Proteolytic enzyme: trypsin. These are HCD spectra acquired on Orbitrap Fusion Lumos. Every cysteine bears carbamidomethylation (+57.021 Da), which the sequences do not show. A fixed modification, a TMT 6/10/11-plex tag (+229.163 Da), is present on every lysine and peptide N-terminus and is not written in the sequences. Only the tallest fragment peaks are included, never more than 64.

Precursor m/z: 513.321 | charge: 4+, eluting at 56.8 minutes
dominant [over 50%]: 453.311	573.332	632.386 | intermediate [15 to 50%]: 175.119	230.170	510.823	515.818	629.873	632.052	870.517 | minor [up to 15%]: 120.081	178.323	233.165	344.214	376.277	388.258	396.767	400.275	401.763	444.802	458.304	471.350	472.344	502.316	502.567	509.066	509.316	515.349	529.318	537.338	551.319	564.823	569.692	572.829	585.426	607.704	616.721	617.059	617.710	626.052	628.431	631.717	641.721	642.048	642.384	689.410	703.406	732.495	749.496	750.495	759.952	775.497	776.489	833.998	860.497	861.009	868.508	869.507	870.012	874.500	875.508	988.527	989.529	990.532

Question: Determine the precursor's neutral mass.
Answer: The value is 2049.255 Da, the product of (m/z − 1.00728) and 4.

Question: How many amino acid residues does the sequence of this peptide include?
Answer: Its length is 11 residues.

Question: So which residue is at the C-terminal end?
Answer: The residue is arginine (R).

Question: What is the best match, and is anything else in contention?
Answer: NTKLDDLFLKR, confident

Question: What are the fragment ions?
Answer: 120.08: immonium F | 175.12: y1 | 230.17: cleaved tag | 344.21: b1 | 388.26: y4-NH3²⁺ | 396.77: y4²⁺ | 401.76: b3²⁺ | 444.80: y5-NH3²⁺ | 453.31: y5²⁺ | 458.30: b4²⁺ | 471.35: internal KL | 502.32: y6-NH3²⁺ | 509.07: precursor-NH3⁴⁺ | 509.32: precursor-NH3⁴⁺ 13C | 510.82: y6²⁺ | 515.35: y2-NH3 | 515.82: b5²⁺ | 564.82: b6-NH3²⁺ | 569.69: y10³⁺ | 573.33: b6²⁺ | 626.05: b10³⁺ | 628.43: y3-NH3 | 629.87: b7²⁺ | 703.41: b8²⁺ | 759.95: b9²⁺ | 775.50: y4-NH3

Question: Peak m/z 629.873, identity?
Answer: The ion b7²⁺ gives the peak at m/z 629.873; it corresponds to the first 7 residues (NTKLDDL), charge 2+.